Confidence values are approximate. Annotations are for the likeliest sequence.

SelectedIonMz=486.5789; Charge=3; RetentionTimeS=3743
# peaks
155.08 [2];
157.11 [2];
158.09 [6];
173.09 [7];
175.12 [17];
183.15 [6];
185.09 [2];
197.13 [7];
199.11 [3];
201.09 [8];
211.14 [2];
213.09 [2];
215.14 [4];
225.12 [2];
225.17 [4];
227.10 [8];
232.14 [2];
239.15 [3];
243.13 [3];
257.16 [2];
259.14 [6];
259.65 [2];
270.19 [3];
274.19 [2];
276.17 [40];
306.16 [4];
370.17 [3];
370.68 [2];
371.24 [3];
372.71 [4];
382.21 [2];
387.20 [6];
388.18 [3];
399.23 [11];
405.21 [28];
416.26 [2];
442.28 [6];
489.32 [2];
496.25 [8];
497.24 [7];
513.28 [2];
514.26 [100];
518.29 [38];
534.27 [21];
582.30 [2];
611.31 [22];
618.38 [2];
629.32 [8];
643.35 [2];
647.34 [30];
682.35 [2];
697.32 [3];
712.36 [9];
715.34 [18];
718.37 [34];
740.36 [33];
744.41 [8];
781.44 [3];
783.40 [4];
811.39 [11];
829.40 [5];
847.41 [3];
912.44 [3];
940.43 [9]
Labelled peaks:
175.12 → y1
276.17 → y2
405.21 → y3
518.29 → y4
259.65 → y4++
647.34 → y5
718.37 → y6
847.41 → y7
270.19 → b2
399.23 → b3
514.26 → b4
611.31 → b5
306.16 → b5++
740.36 → b6
370.68 → b6++
811.39 → b7
940.43 → b8
157.11 → y1-H2O
158.09 → y1-NH3
259.14 → y2-NH3
387.20 → y3-H2O
388.18 → y3-NH3
629.32 → y5-H2O
829.40 → y7-H2O
382.21 → b3-NH3
496.25 → b4-H2O
497.24 → b4-NH3
371.24 → a3
712.36 → a6
783.40 → a7
912.44 → a8
173.09 → int(EA-CO)
185.09 → int(DP-CO)
199.11 → int(PE-CO)
201.09 → int(EA)
213.09 → int(DP)
215.14 → int(LE-CO)
225.12 → int(LE-H2O)
227.10 → int(PE)
243.13 → int(LE)
Proposed peptides:
  RLEDPEAEIETR (0.99)
Mods: none
Elemental formula: C60H100N18O24
Share of listed intensity explained: 82%
Backbone bonds with an ion: 10 of 11
Another precursor seems to contribute: VREQSDPIEMVR (3+, m/z 486.92): y2 274.19, b4 513.28, y4 534.27, b6 715.34, y6 744.41

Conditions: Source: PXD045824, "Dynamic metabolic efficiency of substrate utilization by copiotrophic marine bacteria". The study covers Alteromonas macleodii and Ruegeria pomeroyi DSS-3. Conditions of this sample: strain: DSS-3; material: cells; medium: acetate. For digestion, trypsin was used. The instrument in this experiment was Orbitrap Fusion.